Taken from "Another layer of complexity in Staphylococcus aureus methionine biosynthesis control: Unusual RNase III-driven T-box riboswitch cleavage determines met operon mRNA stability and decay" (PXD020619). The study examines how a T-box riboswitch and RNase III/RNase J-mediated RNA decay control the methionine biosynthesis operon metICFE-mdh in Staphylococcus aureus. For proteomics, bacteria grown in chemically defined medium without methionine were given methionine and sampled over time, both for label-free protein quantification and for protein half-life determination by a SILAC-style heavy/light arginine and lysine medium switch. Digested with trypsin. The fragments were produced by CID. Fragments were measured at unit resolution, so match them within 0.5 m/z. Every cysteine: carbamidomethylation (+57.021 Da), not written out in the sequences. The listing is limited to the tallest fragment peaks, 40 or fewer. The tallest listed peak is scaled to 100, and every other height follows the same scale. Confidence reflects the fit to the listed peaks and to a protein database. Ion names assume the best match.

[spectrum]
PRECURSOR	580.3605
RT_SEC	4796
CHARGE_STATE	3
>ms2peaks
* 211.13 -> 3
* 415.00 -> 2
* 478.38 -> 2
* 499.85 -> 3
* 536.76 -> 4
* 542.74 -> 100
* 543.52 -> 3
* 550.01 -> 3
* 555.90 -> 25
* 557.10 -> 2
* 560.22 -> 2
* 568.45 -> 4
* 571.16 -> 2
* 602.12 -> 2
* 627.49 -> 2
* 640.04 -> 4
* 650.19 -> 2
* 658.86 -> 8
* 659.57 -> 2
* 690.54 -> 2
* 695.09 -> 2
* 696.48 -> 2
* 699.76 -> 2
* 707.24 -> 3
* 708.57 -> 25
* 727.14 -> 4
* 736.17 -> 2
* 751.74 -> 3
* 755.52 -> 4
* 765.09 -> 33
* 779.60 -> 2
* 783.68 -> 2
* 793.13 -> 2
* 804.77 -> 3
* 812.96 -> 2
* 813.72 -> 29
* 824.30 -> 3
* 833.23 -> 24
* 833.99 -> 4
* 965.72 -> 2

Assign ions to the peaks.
{"y4": 478.38, "y7": 779.60, "y9": 965.72, "y11²⁺": 602.12, "y12²⁺": 658.86, "y13²⁺": 708.57, "y14²⁺": 765.09, "y15²⁺": 813.72, "y15³⁺": 542.74, "b2": 211.13}

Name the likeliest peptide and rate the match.
IPIVNTK(+8.01)GESTIPLIK(+8.01), very strong, 99%

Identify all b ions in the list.
b2.

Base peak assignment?
The signal at m/z 542.74 is annotated y15³⁺: the last 15 residues (PIVNTKGESTIPLIK), charge 3+.

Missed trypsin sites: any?
No missed sites.